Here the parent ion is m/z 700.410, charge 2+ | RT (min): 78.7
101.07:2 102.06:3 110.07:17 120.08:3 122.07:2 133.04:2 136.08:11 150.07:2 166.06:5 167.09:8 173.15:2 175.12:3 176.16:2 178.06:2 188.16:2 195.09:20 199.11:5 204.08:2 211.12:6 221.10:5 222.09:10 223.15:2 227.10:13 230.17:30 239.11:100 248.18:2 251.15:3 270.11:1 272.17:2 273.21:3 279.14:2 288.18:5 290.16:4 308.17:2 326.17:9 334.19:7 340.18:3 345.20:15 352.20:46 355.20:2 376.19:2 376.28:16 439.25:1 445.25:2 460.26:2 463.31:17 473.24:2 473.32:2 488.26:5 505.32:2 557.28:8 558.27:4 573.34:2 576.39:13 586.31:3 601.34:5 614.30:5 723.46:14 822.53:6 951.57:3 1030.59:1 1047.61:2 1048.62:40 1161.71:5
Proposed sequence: THLPEVFLSK(+229.16)
Confidence: 99%
Mods: a TMT 6/10/11-plex tag on K10 | Molecular formula: C63[13C]4H107N14[15N]O17 | Intensity explained: 70% | Bond coverage: 8 of 9 | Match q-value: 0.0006 | Species: Canis lupus | Neutral mass: 1398.805 Da
Peak identities: 102.06 is E immonium, 110.07 is H immonium, 120.08 is F immonium, 199.11 is internal PE-CO, 211.12 is a2, 221.10 is b2-H2O, 223.15 is internal HL-CO, 227.10 is internal PE, 230.17 is cleaved tag, 239.11 is b2, 251.15 is internal HL, 326.17 is internal PEV, 334.19 is b3-H2O, 340.18 is internal LPE, 352.20 is b3, 376.28 is y1, 439.25 is internal LPEV, 463.31 is y2, 473.24 is internal PEVF, 576.39 is y3, 723.46 is y4, 822.53 is y5, 951.57 is y6, 1048.62 is y7, 1161.71 is y8

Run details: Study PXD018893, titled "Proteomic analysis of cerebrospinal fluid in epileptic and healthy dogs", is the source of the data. Sample organism: Canis lupus familiaris. Proteins were digested with trypsin. Instrument used: Q Exactive Plus.